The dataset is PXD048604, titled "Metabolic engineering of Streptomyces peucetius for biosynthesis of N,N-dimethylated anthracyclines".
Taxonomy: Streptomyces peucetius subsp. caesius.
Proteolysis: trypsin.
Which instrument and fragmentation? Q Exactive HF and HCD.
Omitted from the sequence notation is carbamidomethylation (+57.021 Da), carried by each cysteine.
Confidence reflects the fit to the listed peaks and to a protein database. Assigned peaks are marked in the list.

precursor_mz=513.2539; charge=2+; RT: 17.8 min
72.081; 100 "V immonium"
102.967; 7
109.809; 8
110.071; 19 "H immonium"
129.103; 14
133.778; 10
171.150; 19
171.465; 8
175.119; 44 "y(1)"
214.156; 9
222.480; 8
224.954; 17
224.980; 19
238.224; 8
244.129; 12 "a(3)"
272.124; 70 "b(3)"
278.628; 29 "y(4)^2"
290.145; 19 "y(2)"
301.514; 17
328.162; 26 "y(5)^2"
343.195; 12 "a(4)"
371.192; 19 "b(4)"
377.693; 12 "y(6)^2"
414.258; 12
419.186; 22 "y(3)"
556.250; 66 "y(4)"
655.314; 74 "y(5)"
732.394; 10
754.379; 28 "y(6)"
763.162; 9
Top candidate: GDVVVHEDR - 0.99
Mods: none
Elemental formula: C42H68N14O16
Theoretical neutral mass: 1024.4938 Da
Precursor error: -0.5 ppm
Intensity explained: 76%
Bond coverage: 6 of 8
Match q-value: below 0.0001